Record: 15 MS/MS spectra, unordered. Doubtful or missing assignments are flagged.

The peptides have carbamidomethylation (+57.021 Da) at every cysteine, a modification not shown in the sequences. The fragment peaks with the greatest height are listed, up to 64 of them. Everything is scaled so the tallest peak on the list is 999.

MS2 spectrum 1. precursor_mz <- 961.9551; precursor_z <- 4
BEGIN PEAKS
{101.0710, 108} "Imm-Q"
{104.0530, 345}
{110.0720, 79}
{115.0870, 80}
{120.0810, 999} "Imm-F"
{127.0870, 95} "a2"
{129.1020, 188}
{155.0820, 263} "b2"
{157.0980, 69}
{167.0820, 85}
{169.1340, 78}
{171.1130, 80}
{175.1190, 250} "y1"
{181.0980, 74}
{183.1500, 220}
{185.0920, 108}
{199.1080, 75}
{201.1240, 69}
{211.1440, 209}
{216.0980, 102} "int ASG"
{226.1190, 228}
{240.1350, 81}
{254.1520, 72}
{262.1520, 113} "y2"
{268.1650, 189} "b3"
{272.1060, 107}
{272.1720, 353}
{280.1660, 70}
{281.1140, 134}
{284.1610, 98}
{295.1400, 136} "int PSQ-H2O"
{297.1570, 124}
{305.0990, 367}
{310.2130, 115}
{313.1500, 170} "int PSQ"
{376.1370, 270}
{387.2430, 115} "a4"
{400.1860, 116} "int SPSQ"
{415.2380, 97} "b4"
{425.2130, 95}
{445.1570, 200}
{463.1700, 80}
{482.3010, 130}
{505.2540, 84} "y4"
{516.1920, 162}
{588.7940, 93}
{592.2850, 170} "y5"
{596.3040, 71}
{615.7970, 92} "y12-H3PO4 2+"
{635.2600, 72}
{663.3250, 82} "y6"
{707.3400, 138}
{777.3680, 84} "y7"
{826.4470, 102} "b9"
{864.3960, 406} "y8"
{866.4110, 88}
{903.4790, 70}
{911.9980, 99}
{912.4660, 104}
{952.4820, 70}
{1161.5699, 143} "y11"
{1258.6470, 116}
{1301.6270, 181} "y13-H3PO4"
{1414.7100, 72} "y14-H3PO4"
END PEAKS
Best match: GPLFGPSGINTSNN(+0.98)GAFSPSQSTLLAS(+79.97)PTVSNASGWSR [uncertain]; GPLFGPSGINTSNNGAFSPSQSTLLAS(+79.97)PTVSNASGWSR picked at isotope +1 [outside chance]; GPLFGPSGINTSNNGAFSPSQ(+0.98)STLLAS(+79.97)PTVSNASGWSR [outside chance]
Measured neutral mass: 3843.791 Da

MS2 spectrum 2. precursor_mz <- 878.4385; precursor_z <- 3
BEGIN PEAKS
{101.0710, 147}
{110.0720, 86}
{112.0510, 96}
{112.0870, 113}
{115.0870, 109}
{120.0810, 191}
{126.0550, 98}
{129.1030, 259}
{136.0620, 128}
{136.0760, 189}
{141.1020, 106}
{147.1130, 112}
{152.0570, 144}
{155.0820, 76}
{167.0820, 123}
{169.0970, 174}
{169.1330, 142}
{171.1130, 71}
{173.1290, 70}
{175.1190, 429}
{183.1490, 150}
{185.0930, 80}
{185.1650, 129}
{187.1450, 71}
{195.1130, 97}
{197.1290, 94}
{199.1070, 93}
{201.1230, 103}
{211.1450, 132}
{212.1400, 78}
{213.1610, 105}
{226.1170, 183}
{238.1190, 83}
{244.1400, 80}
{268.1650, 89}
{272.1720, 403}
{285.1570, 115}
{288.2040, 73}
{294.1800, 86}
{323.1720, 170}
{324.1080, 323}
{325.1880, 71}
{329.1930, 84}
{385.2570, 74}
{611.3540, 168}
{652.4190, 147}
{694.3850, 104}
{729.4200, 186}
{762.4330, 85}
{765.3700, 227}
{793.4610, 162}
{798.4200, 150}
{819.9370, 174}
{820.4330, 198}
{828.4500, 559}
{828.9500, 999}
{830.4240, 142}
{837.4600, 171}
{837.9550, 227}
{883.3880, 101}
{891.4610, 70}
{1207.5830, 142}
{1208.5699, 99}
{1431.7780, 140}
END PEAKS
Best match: no peptide assigned
Measured neutral mass: 2632.294 Da

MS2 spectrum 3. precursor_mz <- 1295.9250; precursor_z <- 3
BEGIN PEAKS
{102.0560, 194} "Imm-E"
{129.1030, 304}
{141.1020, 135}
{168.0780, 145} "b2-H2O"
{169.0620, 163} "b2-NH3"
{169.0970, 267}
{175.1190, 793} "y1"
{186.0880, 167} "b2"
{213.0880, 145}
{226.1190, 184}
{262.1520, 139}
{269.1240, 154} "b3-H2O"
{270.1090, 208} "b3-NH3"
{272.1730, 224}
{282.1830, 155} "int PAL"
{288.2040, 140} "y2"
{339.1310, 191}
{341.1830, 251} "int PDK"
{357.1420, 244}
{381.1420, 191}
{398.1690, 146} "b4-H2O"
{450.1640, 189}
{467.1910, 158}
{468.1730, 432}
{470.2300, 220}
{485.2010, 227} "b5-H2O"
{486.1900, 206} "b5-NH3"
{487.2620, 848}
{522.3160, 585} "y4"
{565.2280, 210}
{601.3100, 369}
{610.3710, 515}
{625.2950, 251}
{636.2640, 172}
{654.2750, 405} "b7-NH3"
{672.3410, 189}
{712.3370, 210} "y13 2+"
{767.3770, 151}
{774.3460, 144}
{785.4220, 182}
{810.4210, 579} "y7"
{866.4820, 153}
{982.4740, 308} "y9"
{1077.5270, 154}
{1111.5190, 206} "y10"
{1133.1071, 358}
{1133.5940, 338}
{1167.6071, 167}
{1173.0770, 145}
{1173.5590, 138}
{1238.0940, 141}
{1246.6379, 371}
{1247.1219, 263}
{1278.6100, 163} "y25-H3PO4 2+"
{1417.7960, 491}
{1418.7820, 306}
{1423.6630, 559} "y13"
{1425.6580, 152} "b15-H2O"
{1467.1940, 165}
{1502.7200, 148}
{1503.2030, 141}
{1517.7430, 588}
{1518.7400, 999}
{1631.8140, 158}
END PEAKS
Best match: QGTESPALATSSTPDKPAS(+79.97)LAAGNEPSQEGDSSNPHIR picked at isotope +1 [outside chance]; QGTESPALATSST(+79.97)PDKPASLAAGNEPSQEGDSSNPHIR picked at isotope +1 [outside chance]; QGTESPALATSS(+79.97)TPDKPASLAAGNEPSQEGDSSNPHIR picked at isotope +1 [outside chance]; QGTESPALATS(+79.97)STPDKPASLAAGNEPSQEGDSSNPHIR picked at isotope +1 [outside chance]
Measured neutral mass: 3884.753 Da (M+1 peak)

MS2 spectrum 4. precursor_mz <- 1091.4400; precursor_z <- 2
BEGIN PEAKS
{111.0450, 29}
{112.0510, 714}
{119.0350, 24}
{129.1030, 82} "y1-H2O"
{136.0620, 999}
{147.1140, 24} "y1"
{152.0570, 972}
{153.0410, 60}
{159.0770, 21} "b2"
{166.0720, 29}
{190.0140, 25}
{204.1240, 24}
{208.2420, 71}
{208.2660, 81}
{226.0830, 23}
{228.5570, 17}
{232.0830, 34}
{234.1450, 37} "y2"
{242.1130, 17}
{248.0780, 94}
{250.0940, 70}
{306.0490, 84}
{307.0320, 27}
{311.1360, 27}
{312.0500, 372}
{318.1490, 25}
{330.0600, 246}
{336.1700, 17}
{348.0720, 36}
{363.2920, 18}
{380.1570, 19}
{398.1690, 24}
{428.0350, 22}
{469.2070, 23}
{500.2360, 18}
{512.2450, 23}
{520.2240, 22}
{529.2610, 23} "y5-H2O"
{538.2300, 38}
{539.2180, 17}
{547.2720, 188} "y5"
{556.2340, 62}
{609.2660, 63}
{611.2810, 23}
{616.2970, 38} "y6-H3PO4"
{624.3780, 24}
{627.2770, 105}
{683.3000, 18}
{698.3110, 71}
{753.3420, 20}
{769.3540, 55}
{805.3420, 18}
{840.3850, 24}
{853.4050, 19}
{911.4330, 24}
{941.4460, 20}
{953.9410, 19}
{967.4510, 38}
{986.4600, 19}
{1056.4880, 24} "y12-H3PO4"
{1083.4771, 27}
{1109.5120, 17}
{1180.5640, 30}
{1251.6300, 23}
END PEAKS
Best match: ASS(+79.97)TTGSAAAAAAGGGPTS(+79.97)PSESK picked at isotope +1 [outside chance]; ASST(+79.97)TGSAAAAAAGGGPTS(+79.97)PSESK picked at isotope +1 [outside chance]; ASSTT(+79.97)GSAAAAAAGGGPTS(+79.97)PSESK picked at isotope +1 [outside chance]
Measured neutral mass: 2180.865 Da (M+1 peak)

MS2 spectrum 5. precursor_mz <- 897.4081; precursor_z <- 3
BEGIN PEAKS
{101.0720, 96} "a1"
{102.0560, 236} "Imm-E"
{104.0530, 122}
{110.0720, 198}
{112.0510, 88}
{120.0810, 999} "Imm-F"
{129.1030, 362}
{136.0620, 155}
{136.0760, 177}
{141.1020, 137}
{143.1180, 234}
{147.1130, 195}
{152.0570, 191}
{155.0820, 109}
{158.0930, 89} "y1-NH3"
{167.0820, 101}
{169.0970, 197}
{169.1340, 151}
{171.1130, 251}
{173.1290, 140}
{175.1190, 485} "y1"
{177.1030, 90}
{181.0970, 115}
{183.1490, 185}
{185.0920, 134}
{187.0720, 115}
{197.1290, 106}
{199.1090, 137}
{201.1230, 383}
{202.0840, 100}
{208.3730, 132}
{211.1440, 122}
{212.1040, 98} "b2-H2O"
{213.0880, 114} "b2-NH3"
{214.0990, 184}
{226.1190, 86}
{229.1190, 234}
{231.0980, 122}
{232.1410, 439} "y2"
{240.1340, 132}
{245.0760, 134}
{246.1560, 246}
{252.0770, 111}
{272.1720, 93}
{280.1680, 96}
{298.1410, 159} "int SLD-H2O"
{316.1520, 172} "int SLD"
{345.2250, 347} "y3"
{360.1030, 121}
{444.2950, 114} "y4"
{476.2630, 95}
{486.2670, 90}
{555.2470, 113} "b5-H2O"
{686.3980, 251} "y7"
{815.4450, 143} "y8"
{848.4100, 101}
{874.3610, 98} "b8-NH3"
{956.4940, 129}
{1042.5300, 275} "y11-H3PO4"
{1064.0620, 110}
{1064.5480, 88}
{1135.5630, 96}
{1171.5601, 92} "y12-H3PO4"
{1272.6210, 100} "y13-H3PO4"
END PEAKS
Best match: QTLDDGNFSLDITEGS(+79.97)TEGNAVLGR picked at isotope +1 [uncertain]; QTLDDGNFSLDITEGST(+79.97)EGNAVLGR picked at isotope +1 [uncertain]
Measured neutral mass: 2689.202 Da (M+1 peak)

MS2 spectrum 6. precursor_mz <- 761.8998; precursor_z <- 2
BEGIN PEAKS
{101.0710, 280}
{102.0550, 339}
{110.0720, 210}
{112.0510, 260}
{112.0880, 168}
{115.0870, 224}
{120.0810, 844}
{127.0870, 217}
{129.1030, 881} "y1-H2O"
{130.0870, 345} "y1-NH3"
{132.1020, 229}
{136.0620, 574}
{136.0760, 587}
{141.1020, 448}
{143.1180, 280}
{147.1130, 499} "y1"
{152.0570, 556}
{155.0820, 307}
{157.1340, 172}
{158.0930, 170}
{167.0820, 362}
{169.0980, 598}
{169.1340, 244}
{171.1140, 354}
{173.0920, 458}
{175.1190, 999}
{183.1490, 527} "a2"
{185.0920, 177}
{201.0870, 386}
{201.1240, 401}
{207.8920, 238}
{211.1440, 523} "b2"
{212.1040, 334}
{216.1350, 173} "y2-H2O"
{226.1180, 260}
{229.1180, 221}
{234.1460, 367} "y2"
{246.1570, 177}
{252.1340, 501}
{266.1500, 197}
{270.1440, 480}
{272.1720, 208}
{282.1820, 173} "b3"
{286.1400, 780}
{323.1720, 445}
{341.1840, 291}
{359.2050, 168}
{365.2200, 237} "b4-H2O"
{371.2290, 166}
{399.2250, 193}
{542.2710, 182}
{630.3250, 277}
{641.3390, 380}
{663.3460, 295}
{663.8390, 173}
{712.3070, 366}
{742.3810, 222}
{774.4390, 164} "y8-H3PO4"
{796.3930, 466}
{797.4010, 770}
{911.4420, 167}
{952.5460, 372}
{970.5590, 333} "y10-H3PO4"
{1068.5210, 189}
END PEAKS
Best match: LPATAPVS(+79.97)SASILSK picked at isotope +1 [outside chance]; LPATAPVSSAS(+79.97)ILSK picked at isotope +1 [outside chance]; LPATAPVSS(+79.97)ASILSK picked at isotope +1 [outside chance]
Measured neutral mass: 1521.785 Da (M+1 peak)

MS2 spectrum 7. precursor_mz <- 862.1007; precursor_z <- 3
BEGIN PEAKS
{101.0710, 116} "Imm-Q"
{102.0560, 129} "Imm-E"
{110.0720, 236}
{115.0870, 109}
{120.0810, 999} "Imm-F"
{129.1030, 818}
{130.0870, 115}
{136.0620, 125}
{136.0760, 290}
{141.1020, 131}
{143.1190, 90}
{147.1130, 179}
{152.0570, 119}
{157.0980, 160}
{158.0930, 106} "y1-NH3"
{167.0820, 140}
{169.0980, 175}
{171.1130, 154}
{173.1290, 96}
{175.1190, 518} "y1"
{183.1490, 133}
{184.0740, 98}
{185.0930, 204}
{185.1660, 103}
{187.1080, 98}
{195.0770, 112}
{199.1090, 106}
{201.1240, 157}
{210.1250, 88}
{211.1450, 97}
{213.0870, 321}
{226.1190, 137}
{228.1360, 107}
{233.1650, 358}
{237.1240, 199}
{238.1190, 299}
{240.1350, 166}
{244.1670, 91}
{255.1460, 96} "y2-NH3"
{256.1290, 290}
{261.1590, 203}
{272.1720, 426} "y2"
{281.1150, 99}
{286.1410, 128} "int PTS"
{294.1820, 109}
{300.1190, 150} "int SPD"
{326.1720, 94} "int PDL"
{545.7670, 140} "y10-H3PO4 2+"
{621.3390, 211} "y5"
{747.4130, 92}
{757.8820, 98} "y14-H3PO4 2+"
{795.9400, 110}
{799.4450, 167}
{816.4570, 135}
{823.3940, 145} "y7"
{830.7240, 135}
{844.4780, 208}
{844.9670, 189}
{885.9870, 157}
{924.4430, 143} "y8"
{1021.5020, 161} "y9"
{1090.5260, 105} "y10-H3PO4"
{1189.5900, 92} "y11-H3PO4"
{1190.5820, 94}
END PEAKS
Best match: IKEQLATVSPDLVS(+79.97)PTSDTFTPR picked at isotope +2 [probable]
Mods: phosphorylation on S14 | Matched intensity: 33% | Bond coverage: 6 of 22 | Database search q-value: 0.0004 | Measured neutral mass: 2583.280 Da (M+2 peak)

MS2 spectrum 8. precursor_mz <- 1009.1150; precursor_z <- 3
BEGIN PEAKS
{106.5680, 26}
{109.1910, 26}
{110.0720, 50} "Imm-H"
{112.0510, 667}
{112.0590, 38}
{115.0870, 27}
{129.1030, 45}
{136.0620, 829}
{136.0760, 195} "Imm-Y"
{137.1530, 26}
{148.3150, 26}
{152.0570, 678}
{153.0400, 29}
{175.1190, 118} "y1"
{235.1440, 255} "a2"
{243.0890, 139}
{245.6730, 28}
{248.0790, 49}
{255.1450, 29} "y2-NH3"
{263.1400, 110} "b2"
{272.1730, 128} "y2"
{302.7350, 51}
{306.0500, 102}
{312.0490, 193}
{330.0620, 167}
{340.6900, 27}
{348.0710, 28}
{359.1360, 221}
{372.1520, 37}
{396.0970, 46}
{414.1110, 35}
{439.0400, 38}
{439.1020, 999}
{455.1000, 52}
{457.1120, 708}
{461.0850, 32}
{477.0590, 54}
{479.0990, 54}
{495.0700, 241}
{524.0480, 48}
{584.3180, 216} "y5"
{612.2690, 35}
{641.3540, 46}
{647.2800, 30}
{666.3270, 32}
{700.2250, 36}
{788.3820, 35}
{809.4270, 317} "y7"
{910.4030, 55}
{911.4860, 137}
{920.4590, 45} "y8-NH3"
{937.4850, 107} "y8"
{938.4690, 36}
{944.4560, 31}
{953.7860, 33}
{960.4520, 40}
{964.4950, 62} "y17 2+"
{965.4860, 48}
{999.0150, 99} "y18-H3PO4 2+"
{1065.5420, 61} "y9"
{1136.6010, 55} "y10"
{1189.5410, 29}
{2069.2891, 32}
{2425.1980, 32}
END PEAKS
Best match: YVTSNS(+79.97)PTS(+79.97)PTTVQQHAQQPQPSQPR picked at isotope +1 [uncertain]; YVTS(+79.97)NSPTS(+79.97)PTTVQQHAQQPQPSQPR picked at isotope +1 [outside chance]; YVT(+79.97)SNSPTS(+79.97)PTTVQQHAQQPQPSQPR picked at isotope +1 [outside chance]
Measured neutral mass: 3024.323 Da (M+1 peak)

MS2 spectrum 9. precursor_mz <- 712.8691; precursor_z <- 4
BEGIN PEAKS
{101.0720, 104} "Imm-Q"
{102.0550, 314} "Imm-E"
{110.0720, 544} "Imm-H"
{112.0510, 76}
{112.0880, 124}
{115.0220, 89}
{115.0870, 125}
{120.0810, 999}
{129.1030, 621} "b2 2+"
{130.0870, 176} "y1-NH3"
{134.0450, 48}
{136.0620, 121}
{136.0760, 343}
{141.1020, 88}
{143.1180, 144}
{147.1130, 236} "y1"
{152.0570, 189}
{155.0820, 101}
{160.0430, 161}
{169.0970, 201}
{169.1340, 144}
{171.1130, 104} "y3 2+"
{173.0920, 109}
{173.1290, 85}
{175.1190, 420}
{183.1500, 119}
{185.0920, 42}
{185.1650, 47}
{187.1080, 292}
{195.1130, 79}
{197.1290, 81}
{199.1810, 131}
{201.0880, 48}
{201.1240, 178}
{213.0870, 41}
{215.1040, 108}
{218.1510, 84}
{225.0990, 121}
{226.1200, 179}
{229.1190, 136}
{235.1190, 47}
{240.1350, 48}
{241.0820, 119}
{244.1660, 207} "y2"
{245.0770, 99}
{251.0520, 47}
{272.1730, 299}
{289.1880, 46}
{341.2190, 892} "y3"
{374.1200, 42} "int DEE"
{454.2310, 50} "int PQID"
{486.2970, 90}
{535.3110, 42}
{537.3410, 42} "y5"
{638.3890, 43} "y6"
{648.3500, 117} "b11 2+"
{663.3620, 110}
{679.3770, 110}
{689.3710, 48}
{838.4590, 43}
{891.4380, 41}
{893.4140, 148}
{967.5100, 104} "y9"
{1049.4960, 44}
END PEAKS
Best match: KKSVPHIS(+79.97)LPQIDEEVEEATPVPPK picked at isotope +1 [uncertain]; KKS(+79.97)VPHISLPQIDEEVEEATPVPPK picked at isotope +1 [outside chance]
Measured neutral mass: 2847.447 Da (M+1 peak)

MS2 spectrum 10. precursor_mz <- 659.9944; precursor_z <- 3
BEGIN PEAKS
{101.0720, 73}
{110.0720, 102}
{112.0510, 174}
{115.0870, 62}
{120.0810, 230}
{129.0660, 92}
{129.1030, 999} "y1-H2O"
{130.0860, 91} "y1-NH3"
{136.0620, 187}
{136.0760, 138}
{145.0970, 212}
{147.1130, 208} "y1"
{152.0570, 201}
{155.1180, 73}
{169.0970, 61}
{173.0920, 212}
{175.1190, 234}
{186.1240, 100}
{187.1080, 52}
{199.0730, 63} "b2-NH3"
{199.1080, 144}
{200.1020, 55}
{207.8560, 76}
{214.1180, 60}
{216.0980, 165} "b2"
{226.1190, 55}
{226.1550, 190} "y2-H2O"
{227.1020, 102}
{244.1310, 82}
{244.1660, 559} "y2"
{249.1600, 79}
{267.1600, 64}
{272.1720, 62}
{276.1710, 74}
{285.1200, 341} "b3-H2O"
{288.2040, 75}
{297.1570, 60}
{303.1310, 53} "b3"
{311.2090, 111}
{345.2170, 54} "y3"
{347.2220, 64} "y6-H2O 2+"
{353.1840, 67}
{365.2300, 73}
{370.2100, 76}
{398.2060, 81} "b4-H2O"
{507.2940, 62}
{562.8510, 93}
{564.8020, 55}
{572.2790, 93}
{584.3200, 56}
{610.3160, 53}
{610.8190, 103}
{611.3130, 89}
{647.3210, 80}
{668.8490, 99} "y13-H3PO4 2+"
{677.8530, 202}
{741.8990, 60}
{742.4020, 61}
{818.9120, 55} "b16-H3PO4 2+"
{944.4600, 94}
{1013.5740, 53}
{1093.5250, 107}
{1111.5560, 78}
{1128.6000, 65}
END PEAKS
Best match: TNSIKPEN(+0.98)GGT(+79.97)SRPITPK [favoured]; TNS(+79.97)IKPENGGTSRPITPK picked at isotope +1 [outside chance]
Measured neutral mass: 1976.961 Da

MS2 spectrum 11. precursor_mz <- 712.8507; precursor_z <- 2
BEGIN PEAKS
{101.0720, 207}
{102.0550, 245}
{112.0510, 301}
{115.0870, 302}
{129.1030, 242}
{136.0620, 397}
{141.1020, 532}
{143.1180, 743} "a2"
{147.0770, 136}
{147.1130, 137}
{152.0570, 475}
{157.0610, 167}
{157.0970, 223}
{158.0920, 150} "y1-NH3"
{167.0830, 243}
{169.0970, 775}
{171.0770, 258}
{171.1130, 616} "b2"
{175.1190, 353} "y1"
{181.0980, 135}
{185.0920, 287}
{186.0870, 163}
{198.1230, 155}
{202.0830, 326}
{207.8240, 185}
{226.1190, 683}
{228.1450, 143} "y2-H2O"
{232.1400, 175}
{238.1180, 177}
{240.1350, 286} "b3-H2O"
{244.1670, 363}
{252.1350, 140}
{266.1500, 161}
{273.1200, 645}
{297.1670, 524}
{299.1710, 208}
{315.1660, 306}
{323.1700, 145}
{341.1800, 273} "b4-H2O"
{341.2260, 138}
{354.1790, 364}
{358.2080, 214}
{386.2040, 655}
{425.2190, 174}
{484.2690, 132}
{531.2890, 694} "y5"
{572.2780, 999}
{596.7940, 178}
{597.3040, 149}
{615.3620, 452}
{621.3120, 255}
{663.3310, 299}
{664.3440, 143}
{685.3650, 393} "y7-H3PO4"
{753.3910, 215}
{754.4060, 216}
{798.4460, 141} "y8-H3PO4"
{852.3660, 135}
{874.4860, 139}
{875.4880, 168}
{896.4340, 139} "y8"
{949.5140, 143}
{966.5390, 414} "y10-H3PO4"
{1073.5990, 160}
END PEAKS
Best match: AVSTPAIAT(+79.97)PTSAR picked at isotope +2 [probable]
Mods: phosphorylation on T9 | Matched intensity: 23% | Bond coverage: 4 of 13 | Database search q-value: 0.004 | Measured neutral mass: 1423.687 Da (M+2 peak)

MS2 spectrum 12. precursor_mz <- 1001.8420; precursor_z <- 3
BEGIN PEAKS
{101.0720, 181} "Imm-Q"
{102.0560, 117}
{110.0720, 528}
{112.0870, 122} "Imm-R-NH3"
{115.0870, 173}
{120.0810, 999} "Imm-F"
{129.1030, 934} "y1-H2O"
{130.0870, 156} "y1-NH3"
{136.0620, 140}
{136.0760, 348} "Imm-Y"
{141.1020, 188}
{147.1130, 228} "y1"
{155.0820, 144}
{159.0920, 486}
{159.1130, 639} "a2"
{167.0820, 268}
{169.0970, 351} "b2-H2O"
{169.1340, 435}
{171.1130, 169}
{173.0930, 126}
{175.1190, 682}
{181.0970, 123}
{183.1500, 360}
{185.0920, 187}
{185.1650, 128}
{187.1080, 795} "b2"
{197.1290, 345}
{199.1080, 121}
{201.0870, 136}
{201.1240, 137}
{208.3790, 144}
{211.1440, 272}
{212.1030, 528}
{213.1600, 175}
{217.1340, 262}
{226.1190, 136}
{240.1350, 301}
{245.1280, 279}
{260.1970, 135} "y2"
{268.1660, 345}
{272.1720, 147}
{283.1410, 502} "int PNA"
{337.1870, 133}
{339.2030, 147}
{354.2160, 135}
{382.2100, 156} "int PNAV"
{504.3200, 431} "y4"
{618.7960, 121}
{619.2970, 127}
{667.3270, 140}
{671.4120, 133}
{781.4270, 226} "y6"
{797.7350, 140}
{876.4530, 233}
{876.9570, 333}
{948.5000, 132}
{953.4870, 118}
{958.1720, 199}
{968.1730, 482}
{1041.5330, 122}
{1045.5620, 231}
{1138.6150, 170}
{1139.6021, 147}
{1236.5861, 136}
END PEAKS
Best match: SVLPNAVT(+79.97)TTRTSQDVNPFIYNPFLK picked at isotope +1 [outside chance]; SVLPNAVTTTRTS(+79.97)QDVNPFIYNPFLK picked at isotope +1 [outside chance]; SVLPNAVTTTRT(+79.97)SQDVNPFIYNPFLK picked at isotope +1 [outside chance]; SVLPNAVTT(+79.97)TRTSQDVNPFIYNPFLK picked at isotope +1 [outside chance]
Measured neutral mass: 3002.504 Da (M+1 peak)

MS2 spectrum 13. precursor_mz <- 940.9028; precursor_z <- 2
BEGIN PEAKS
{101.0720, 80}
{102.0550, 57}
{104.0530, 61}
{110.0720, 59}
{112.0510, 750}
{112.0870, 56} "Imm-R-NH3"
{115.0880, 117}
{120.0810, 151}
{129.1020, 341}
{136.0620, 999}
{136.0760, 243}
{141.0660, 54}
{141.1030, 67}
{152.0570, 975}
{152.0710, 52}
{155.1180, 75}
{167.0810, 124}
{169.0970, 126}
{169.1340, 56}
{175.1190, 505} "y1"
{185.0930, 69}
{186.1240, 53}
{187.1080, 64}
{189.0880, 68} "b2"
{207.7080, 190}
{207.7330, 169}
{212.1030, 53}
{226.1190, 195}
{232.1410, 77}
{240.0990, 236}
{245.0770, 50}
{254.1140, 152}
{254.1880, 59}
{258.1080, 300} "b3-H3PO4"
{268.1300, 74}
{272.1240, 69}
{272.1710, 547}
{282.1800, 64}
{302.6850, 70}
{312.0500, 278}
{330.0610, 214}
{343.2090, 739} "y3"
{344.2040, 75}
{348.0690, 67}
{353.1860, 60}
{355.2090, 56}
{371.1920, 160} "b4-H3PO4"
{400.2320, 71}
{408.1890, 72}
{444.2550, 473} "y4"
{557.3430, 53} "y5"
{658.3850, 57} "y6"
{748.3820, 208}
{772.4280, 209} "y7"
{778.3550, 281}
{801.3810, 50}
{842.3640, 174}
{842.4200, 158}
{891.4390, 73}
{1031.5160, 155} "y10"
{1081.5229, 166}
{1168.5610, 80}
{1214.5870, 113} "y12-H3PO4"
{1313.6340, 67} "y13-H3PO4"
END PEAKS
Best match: TSS(+79.97)LVS(+79.97)NGSDNTITPAR picked at isotope +1 [favoured]; TS(+79.97)SLVS(+79.97)NGSDNTITPAR picked at isotope +1 [outside chance]
Measured neutral mass: 1879.791 Da (M+1 peak)

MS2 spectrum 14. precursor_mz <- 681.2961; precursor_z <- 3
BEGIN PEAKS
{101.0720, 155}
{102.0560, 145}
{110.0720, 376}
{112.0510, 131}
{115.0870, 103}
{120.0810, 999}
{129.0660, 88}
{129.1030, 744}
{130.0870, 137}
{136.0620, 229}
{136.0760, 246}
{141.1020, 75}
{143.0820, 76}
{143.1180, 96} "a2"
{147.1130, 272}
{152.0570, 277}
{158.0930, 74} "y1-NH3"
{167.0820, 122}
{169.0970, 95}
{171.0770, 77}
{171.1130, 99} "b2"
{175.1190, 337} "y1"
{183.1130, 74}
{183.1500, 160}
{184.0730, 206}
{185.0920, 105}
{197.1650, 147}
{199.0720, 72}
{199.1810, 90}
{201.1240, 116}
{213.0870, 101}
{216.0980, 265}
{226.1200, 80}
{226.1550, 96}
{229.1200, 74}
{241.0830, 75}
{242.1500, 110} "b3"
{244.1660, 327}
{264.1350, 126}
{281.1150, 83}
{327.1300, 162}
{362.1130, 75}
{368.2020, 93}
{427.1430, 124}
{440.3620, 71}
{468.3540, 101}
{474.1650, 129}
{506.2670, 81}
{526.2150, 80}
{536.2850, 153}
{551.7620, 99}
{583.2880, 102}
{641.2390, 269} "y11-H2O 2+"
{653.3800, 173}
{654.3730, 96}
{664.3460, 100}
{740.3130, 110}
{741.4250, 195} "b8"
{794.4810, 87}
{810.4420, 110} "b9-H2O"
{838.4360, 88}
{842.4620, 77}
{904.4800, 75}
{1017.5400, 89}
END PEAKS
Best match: AVAVATDISPPAS(+79.97)PCGMCR picked at isotope +2 [outside chance]; AVAVATDIS(+79.97)PPASPCGMCR picked at isotope +2 [outside chance]; KKGPM(+15.99)YDDDDDDFPAAPK picked at isotope +1 [outside chance]
Measured neutral mass: 2040.866 Da (M+2 peak)

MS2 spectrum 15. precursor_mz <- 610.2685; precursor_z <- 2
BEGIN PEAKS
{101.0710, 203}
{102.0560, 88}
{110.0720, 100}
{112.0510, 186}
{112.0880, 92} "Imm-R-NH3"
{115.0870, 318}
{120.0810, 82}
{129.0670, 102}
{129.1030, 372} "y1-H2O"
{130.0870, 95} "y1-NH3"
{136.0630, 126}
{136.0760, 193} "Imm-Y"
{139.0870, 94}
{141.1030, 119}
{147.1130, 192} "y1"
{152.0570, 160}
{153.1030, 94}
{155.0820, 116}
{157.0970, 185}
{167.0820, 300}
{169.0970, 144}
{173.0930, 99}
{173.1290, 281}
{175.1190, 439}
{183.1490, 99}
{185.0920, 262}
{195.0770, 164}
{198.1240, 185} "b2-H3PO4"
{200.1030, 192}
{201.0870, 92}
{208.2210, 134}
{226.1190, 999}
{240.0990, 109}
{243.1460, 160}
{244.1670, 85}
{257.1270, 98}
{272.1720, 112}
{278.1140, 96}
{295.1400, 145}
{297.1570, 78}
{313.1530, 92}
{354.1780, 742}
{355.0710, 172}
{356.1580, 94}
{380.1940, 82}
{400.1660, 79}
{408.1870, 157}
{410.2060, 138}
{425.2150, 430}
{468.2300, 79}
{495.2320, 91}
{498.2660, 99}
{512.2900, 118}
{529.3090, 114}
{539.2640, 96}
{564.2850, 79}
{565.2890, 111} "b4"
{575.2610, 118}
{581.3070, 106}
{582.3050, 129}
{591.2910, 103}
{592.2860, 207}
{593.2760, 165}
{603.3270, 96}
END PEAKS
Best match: KS(+79.97)RIDDYDK [outside chance]
Measured neutral mass: 1218.522 Da

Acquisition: The sample was taken from Neurospora crassa. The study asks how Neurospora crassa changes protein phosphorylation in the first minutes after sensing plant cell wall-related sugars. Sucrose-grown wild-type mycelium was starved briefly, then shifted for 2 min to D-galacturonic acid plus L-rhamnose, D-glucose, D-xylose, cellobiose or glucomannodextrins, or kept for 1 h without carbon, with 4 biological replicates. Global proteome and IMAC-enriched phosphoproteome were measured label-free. Proteolytic enzyme: trypsin. The measurements were made on Q Exactive.